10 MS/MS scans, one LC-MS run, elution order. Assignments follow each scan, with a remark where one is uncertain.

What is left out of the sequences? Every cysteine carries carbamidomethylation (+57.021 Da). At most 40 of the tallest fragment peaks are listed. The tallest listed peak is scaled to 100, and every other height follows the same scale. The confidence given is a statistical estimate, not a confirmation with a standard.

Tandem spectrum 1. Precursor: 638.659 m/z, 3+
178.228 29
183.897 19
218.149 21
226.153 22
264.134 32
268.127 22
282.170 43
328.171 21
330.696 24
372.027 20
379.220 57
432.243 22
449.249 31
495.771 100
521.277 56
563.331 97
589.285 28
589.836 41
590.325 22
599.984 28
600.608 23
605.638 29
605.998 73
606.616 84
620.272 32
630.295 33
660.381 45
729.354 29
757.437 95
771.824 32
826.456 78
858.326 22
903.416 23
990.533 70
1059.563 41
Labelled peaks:
| m/z | ion |
|---|---|
| 563.331 | y5 |
| 282.170 | y5^2 |
| 660.381 | y6 |
| 330.696 | y6^2 |
| 757.437 | y7 |
| 379.220 | y7^2 |
| 990.533 | b8 |
| 495.771 | b8^2 |
| 449.249 | y4-17 |
| 826.456 | y8-98 |
| 1059.563 | b9-98 |
| 605.998 | p-98^3 |
| 226.153 | internal KP |
Likeliest peptide: YRTEKPSKS(+79.97)PPPPPPR
ID confidence: good, 90%
Protein's organism: Mus musculus

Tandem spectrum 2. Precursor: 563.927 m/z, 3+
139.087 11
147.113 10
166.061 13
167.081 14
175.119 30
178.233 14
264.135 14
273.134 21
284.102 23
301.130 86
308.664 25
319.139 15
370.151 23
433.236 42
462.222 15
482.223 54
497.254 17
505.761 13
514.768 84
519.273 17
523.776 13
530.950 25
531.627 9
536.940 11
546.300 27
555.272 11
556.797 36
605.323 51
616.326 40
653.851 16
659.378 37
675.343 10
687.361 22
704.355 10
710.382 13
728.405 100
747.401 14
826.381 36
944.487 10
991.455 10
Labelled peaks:
| m/z | ion |
|---|---|
| 175.119 | y1 |
| 519.273 | y4 |
| 616.326 | y5 |
| 308.664 | y5^2 |
| 687.361 | y6 |
| 944.487 | y8 |
| 556.797 | y10^2 |
| 605.323 | y11^2 |
| 653.851 | y12^2 |
Likeliest peptide: ESS(+79.97)PPPAEKAPMVNR
ID confidence: fair, 75%
Could also be: ES(+79.97)SPPPAEKAPMVNR (speculative, 20%)
The site of the modification is ambiguous.
Protein's organism: Mus musculus

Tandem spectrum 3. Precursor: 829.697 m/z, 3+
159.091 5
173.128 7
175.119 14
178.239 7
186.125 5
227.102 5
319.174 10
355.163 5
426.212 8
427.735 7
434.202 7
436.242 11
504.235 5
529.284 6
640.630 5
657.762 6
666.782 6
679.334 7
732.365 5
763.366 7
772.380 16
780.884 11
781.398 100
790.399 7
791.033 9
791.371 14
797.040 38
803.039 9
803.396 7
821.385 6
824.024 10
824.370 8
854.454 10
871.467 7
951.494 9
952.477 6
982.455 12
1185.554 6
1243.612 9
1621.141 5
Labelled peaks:
| m/z | ion |
|---|---|
| 175.119 | y1 |
| 871.467 | y8 |
| 436.242 | y8^2 |
| 529.284 | y9^2 |
| 1243.612 | y11 |
| 679.334 | y13^2 |
| 772.380 | y15^2 |
| 982.455 | y19^2 |
| 854.454 | y8-17 |
| 427.735 | y8-17^2 |
| 763.366 | y15-18^2 |
| 426.212 | b4-98 |
| 666.782 | b14-98^2 |
| 797.040 | p-98^3 |
| 824.024 | p-17^3 |
| 159.091 | immonium W |
Likeliest peptide: EARS(+79.97)PGHEGEGGGEWPGISGERR
ID confidence: good, 90%
Protein's organism: Mus musculus

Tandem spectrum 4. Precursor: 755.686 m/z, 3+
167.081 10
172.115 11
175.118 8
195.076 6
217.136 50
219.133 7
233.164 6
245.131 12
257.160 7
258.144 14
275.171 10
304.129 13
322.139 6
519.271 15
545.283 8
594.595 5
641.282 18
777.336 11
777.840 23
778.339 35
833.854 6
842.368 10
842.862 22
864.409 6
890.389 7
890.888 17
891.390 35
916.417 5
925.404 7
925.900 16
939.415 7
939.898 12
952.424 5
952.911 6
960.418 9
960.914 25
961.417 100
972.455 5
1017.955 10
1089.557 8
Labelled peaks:
| m/z | ion |
|---|---|
| 275.171 | y2 |
| 864.409 | y7 |
| 1089.557 | y9 |
| 545.283 | y9^2 |
| 972.455 | y16^2 |
| 322.139 | b3 |
| 257.160 | y2-18 |
| 258.144 | y2-17 |
| 304.129 | b3-18 |
Likeliest peptide: SSFLEDKSTT(+79.97)PKEMTLDQK
ID confidence: speculative, 35%
Could also be: SSFLEDKS(+79.97)TTPKEMTLDQK (speculative, 15%); SSFLEDKST(+79.97)TPKEMTLDQK (speculative, 5%)
The site of the modification is ambiguous.

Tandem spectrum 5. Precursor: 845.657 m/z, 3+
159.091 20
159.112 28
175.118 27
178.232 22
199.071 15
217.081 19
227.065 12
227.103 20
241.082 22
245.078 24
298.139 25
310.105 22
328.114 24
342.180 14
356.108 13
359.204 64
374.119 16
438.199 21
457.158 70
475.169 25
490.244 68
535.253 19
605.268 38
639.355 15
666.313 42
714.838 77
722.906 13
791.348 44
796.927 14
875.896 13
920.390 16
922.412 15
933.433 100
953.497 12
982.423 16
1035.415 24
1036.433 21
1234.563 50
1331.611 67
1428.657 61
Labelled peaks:
| m/z | ion |
|---|---|
| 175.118 | y1 |
| 359.204 | y3 |
| 490.244 | y4 |
| 605.268 | y5 |
| 791.348 | y6 |
| 920.390 | y7 |
| 1035.415 | y8 |
| 342.180 | y3-17 |
| 159.091 | immonium W |
Likeliest peptide: S(+79.97)VDTSVQTDDEDQDEWDMPSR
ID confidence: speculative, 35%
Could also be: SVDTS(+79.97)VQTDDEDQDEWDMPSR (speculative, 30%); SVDT(+79.97)SVQTDDEDQDEWDMPSR (speculative, 15%); SVDTSVQT(+79.97)DDEDQDEWDMPSR (speculative, 5%)
The site of the modification is ambiguous.
Protein's organism: Mus musculus

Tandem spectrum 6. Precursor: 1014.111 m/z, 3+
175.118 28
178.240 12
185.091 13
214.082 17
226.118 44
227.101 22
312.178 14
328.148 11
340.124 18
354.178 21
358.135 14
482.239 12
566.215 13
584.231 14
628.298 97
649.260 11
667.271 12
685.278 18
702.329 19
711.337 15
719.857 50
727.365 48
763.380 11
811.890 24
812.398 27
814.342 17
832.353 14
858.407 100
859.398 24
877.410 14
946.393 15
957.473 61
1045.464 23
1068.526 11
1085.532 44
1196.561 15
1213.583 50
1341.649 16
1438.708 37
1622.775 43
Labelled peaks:
| m/z | ion |
|---|---|
| 175.118 | y1 |
| 312.178 | y2 |
| 628.298 | y5 |
| 727.365 | y6 |
| 858.407 | y7 |
| 957.473 | y8 |
| 1085.532 | y9 |
| 1213.583 | y10 |
| 1341.649 | y11 |
| 1438.708 | y12 |
| 719.857 | y12^2 |
| 763.380 | y13^2 |
| 1622.775 | y14 |
| 811.890 | y14^2 |
| 877.410 | y15^2 |
| 1068.526 | y9-17 |
| 1196.561 | y10-17 |
| 711.337 | y12-17^2 |
| 214.082 | b3-98 |
| 358.135 | b5-98 |
| 584.231 | b7-98 |
| 685.278 | b8-98 |
| 832.353 | b9-98 |
| 946.393 | b10-98 |
| 1045.464 | b11-98 |
| 185.091 | internal PS |
| 226.118 | internal PQ |
| 227.101 | internal PE |
| 328.148 | internal PET |
| 354.178 | internal PQQ |
| 812.398 | y14^2+i |
Likeliest peptide: SGS(+79.97)SGPETFNVGSMPSPQQQVMVGQMHR
ID confidence: tentative, 40%
Could also be: SGSS(+79.97)GPETFNVGSMPSPQQQVMVGQMHR (speculative, 30%); S(+79.97)GSSGPETFNVGSMPSPQQQVMVGQMHR (speculative, 15%); SGSSGPET(+79.97)FNVGSMPSPQQQVMVGQMHR (speculative, 10%)
The site of the modification is ambiguous.
Protein's organism: Mus musculus

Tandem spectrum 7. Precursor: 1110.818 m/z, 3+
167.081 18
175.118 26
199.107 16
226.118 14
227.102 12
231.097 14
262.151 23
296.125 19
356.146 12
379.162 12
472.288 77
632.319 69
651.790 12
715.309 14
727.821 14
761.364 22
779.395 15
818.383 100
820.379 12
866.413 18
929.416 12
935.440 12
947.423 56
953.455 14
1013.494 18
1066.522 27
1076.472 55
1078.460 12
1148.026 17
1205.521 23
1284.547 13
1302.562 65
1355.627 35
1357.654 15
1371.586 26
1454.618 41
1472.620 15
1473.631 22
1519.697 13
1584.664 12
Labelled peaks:
| m/z | ion |
|---|---|
| 175.118 | y1 |
| 262.151 | y2 |
| 472.288 | y4 |
| 761.364 | y6 |
| 818.383 | y7 |
| 947.423 | y8 |
| 1076.472 | y9 |
| 1205.521 | y10 |
| 1302.562 | y11 |
| 651.790 | y11^2 |
| 632.319 | b6 |
| 779.395 | b7 |
| 866.413 | b8 |
| 953.455 | b9 |
| 1066.522 | b10 |
| 1355.627 | b13 |
| 929.416 | y8-18 |
| 1284.547 | y11-18 |
| 1371.586 | y12-98 |
| 1472.620 | y13-98 |
| 935.440 | b9-18 |
| 199.107 | internal PE-28 |
| 227.102 | internal PE |
| 231.097 | internal ET |
| 356.146 | internal PEE |
| 1473.631 | y13-98+i |
Likeliest peptide: KISSESFSSLSSDYLETS(+79.97)PEEEGECPLSR
ID confidence: good, 95%
Protein's organism: Mus musculus

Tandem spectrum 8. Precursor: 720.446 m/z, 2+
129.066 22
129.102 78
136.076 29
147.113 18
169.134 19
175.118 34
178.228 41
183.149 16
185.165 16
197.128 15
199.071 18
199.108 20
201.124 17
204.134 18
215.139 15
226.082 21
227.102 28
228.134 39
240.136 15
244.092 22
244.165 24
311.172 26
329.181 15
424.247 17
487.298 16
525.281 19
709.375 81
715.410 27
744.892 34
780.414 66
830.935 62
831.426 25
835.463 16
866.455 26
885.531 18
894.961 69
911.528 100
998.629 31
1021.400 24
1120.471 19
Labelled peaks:
| m/z | ion |
|---|---|
| 147.113 | y1 |
| 204.134 | y2 |
| 885.531 | y8 |
| 998.629 | y9 |
| 228.134 | b2 |
| 329.181 | b3 |
| 129.102 | y1-18 |
| 311.172 | b3-18 |
Likeliest peptide: INTILEQVVILGK
ID confidence: firm, 99%
Protein's organism: Mus musculus

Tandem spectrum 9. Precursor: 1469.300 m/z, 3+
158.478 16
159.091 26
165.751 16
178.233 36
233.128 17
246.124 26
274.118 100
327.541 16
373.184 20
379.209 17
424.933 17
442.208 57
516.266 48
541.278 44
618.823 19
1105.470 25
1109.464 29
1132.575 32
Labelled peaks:
| m/z | ion |
|---|---|
| 379.209 | y3 |
| 516.266 | y4 |
| 1132.575 | y9 |
| 274.118 | b2 |
| 373.184 | b3 |
| 1105.470 | y19-17^2 |
| 442.208 | b4-18 |
| 541.278 | b5-18 |
| 246.124 | a2 |
| 159.091 | immonium W |
Likeliest peptide: SWVSVVAFDPYTTSVEES(+79.97)DPMEFSGSDEDFQDLLHFGR
ID confidence: speculative, 15%
Could also be: SWVSVVAFDPYTTS(+79.97)VEESDPMEFSGSDEDFQDLLHFGR (speculative, 10%); SWVSVVAFDPYTTSVEESDPMEFSGS(+79.97)DEDFQDLLHFGR (speculative, 10%); SWVSVVAFDPYTTSVEESDPMEFS(+79.97)GSDEDFQDLLHFGR (speculative, 5%)
The site of the modification is ambiguous.

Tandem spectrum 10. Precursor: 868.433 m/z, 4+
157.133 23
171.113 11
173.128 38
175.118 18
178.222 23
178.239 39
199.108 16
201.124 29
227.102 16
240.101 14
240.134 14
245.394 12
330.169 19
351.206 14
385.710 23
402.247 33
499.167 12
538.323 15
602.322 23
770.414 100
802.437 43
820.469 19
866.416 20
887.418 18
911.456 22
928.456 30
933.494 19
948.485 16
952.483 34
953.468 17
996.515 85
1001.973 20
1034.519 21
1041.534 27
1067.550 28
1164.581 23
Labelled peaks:
| m/z | ion |
|---|---|
| 175.118 | y1 |
| 402.247 | y4 |
| 602.322 | y6 |
| 770.414 | y8 |
| 385.710 | y8^2 |
| 996.515 | y10 |
| 1067.550 | y11 |
| 887.418 | y17^2 |
| 201.124 | b2 |
| 330.169 | b3 |
| 928.456 | b8 |
| 1041.534 | b9 |
| 952.483 | y19-98^2 |
| 173.128 | a2 |
| 171.113 | internal GL |
| 199.108 | internal PE-28 |
| 227.102 | internal PE |
| 240.134 | internal PAA |
Likeliest peptide: SLEQLDELITDLVIDSRS(+79.97)PAQAPEPAAEGLGR
ID confidence: fair, 70%
Could also be: SLEQLDELITDLVIDS(+79.97)RSPAQAPEPAAEGLGR (speculative, 15%)
The site of the modification is ambiguous.
Protein's organism: Mus musculus

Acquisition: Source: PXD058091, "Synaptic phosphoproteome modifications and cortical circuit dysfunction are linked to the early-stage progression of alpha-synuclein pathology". The origin of the sample is Mus musculus. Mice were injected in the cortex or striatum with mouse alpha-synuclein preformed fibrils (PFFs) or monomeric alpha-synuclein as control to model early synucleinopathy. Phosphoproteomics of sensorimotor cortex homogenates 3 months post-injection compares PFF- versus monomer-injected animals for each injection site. Cortex homogenized in ammonium bicarbonate with inhibitors, acetone precipitated, reduced/alkylated (iodoethanol), barocycler trypsin digestion, C18 desalting, PolyMAC phosphopeptide enrichment; nanoLC C18 160-min gradient, Orbitrap Fusion Lumos DDA HCD. Conditions of this sample: strain: C57; material: sensorimotor cortex homogenate; treatment: alpha-synuclein preformed fibrils; time: 3 months post-injection; extract: phosphopeptide enrichment (PolyMAC). Protease: trypsin. Run on Orbitrap Fusion Lumos, fragmented with HCD.